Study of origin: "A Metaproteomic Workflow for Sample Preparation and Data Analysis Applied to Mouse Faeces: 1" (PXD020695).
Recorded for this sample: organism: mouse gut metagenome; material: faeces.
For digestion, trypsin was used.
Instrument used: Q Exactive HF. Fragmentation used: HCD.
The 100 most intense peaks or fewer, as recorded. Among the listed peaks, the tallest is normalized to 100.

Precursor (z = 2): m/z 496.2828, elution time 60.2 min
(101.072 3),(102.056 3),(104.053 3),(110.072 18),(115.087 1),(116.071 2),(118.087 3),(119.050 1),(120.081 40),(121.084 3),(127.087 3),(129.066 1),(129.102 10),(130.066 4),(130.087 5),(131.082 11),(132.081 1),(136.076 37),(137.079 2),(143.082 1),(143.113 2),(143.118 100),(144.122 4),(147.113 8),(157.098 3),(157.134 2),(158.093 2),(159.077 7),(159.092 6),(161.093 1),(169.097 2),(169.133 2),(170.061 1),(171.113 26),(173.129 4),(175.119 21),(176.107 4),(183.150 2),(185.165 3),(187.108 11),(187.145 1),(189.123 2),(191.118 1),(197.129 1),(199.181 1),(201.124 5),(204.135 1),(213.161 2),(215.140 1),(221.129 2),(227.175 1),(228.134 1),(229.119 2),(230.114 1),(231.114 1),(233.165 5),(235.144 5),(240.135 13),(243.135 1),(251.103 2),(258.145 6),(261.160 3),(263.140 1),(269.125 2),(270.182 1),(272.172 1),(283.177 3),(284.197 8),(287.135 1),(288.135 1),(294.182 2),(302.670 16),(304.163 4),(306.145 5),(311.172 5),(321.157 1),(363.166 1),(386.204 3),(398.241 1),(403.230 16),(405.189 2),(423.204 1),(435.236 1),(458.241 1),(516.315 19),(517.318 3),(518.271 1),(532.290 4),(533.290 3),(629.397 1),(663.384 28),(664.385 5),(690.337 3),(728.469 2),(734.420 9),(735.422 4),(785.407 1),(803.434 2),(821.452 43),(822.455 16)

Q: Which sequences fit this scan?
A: GISAFIVER - almost certain

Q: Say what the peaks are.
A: imm E 102.056 | imm F 120.081 | imm F isotope 121.084 | int. SA-CO 131.082 | a2 143.118 | a2 isotope 144.122 | y1-NH3 158.093 | int. SA 159.077 | b2 171.113 | int. IS-CO 173.129 | y1 175.119 | int. IV-CO 185.165 | int. IS 201.124 | int. IV 213.161 | int. VE 229.119 | int. FI-CO 233.165 | b3-H2O 240.135 | b3 258.145 | int. FI 261.160 | y2-NH3 287.135 | int. SAF-H2O 288.135 | y2 304.163 | int. SAF 306.145 | b4-H2O 311.172 | y3-NH3 386.204 | y3 403.230 | b5-H2O 458.241 | y4 516.315 | y4 isotope 517.318 | y5 663.384 | y5 isotope 664.385 | y6 734.420 | y6 isotope 735.422 | y7 821.452 | y7 isotope 822.455

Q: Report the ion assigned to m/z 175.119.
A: The ion y1 gives the peak at m/z 175.119; it corresponds to the last residue (R), charge 1+.

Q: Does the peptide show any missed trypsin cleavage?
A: No missed cleavages.

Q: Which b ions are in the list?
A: b2 and b3.